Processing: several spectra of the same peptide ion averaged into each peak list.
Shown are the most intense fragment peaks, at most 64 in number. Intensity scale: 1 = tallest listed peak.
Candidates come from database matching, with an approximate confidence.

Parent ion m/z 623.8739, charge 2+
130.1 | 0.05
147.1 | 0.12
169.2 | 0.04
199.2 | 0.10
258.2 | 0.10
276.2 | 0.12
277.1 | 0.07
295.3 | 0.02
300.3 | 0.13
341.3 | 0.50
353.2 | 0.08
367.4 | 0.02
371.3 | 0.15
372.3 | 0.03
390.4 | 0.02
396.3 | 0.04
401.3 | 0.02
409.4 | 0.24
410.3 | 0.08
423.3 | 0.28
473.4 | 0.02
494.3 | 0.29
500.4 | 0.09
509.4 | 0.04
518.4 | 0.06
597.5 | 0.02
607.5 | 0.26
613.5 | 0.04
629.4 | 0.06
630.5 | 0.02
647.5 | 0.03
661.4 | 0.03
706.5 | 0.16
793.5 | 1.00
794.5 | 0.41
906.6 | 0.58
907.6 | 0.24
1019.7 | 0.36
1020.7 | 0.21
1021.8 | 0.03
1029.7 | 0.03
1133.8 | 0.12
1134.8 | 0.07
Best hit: INLISVLAFEK, 99%
Chemical formula: C59H99N13O16
Explained intensity: 77%
Marked peaks: y1-17 at 130.1 | y1 at 147.1 | y2-18 at 258.2 | y2 at 276.2 | y5-18^2+ at 295.3 | b3 at 341.3 | y3 at 423.3 | y4 at 494.3 | y5 at 607.5 | y6 at 706.5 | y7 at 793.5 | y7 iso1 at 794.5 | y8 at 906.6 | y8 iso1 at 907.6 | y9 at 1019.7 | y9 iso1 at 1020.7 | y10 at 1133.8 | y10 iso1 at 1134.8

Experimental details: Sample from Zea mays. The fragments were produced by HCD. Low-resolution MS/MS; allow 0.5 m/z on fragment masses.